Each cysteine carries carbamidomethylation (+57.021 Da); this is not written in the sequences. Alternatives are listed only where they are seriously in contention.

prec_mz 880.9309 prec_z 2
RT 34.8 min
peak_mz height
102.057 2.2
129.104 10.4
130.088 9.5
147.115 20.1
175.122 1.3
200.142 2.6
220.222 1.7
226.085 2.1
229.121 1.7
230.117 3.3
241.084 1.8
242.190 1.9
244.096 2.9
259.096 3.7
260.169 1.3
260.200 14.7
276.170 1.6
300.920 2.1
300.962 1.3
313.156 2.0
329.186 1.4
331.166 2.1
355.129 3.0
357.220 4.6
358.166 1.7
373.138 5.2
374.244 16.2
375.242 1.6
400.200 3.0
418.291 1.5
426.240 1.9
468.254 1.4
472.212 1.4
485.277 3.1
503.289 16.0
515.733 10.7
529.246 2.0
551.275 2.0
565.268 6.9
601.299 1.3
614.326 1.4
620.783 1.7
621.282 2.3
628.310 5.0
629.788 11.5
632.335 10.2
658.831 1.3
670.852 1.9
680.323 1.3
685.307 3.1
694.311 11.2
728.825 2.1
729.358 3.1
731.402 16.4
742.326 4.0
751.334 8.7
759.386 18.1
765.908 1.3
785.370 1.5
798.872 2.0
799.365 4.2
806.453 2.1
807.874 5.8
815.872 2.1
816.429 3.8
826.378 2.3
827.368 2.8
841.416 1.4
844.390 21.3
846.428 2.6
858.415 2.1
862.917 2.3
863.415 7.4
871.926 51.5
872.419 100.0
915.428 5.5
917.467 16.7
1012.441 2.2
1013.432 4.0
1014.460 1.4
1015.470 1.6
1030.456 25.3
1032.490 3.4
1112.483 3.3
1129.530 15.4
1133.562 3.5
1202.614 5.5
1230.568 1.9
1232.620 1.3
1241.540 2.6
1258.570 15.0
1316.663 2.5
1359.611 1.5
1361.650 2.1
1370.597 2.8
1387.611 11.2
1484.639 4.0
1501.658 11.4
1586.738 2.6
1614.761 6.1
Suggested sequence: QDREVTDADVEENIK [99%]
Molecular formula: C71H117N21O31
Error: +14.1 ppm
Matched intensity: 87%
Bond coverage: 13 of 14
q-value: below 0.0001
Source protein: Trigger factor (tig, A0A4R9CHU2)
Precursor neutral mass: 1759.847 Da
Stretches of unproven order: Q1-D2
Peak labels: [(102.057, "imm. E"), (129.104, "y1-H2O+"), (130.088, "y1-NH3+"), (147.115, "y1+"), (226.085, "b2-H2O+"), (229.121, "int(EV)"), (241.084, "int(EE-H2O)"), (242.190, "y2-H2O+"), (244.096, "b2+"), (259.096, "int(EE)"), (260.200, "y2+"), (355.129, "int(EEN-H2O)"), (357.220, "y3-NH3+"), (358.166, "int(VEE)"), (373.138, "int(EEN)"), (374.244, "y3+"), (400.200, "b3+"), (472.212, "int(VEEN)"), (485.277, "y4-H2O+"), (503.289, "y4+"), (515.733, "b9++"), (529.246, "b4+"), (565.268, "b10++"), (614.326, "y5-H2O+"), (620.783, "b11-H2O++"), (621.282, "b11-NH3++"), (628.310, "b5+"), (629.788, "b11++"), (632.335, "y5+"), (685.307, "b12-H2O++"), (694.311, "b12++"), (729.358, "b6+"), (731.402, "y6+"), (742.326, "b13-H2O++"), (751.334, "b13++"), (759.386, "y13++"), (798.872, "b14-H2O++"), (799.365, "b14-NH3++"), (807.874, "b14++"), (826.378, "b7-H2O+"), (827.368, "b7-NH3+"), (844.390, "b7+"), (846.428, "y7+"), (871.926, "p-H2O++"), (872.419, "p-NH3++"), (915.428, "b8+"), (917.467, "y8+"), (1012.441, "b9-H2O+"), (1013.432, "b9-NH3+"), (1015.470, "y9-NH3+"), (1030.456, "b9+"), (1032.490, "y9+"), (1129.530, "b10+"), (1230.568, "a11+"), (1232.620, "y11+"), (1241.540, "b11-NH3+"), (1258.570, "b11+"), (1359.611, "a12+"), (1361.650, "y12+"), (1370.597, "b12-NH3+"), (1387.611, "b12+"), (1484.639, "b13-NH3+"), (1501.658, "b13+")]

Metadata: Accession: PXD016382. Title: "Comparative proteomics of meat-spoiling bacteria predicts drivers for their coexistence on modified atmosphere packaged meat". Experimental condition: material: bacterial cells; medium: meat simulation medium; time: exponential growth phase. Cleaved with trypsin. Instrument: Q Exactive HF-X; fragmentation: HCD.